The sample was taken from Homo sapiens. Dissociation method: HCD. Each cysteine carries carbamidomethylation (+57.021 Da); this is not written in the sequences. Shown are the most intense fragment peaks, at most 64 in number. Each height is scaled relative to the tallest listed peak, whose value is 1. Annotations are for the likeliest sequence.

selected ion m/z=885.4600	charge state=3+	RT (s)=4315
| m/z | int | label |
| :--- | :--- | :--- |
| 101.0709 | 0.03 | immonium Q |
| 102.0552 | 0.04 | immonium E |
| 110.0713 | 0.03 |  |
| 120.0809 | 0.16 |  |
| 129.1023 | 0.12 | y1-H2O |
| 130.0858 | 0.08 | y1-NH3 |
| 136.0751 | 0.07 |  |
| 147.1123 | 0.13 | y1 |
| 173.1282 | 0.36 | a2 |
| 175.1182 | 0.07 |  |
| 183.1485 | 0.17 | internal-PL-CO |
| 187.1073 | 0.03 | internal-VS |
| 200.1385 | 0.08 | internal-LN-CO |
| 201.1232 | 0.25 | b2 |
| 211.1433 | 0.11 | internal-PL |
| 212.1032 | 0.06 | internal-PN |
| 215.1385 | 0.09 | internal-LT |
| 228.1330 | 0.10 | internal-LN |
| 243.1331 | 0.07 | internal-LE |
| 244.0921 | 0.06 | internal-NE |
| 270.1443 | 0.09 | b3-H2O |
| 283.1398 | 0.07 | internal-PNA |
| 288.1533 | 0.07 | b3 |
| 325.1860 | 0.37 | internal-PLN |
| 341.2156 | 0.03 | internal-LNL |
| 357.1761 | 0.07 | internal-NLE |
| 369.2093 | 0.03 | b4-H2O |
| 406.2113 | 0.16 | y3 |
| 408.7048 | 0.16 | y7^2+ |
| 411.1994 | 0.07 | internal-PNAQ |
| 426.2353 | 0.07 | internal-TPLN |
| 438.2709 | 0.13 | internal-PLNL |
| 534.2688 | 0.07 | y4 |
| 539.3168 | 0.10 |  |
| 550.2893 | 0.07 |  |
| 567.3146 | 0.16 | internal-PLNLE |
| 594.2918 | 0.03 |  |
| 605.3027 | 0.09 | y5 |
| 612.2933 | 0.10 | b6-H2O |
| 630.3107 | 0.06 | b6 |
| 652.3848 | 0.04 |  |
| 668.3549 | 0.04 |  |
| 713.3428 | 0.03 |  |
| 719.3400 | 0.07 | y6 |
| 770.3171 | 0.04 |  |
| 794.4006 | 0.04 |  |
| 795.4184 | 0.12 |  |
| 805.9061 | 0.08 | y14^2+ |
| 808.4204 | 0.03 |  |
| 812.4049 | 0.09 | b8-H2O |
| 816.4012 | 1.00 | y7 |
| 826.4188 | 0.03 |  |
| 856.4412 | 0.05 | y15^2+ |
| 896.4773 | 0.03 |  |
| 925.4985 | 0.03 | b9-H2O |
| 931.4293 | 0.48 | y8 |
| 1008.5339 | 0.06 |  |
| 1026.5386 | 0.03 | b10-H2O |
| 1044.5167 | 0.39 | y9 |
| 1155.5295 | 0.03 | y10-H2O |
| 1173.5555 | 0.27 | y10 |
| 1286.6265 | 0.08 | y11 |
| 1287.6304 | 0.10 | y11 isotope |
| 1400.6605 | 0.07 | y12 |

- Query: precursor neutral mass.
  A neutral mass of 2653.358 Da follows from (m/z − 1.00728) × 3.

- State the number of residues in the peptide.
  24 amino acid residues.

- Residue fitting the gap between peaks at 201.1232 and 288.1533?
  The distance between the peaks is 87.0301, which fits the residue mass of serine (S), 87.0320.

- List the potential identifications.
  * TVSVNESLLTPLNLEIDPNAQCVK (confidence 99%)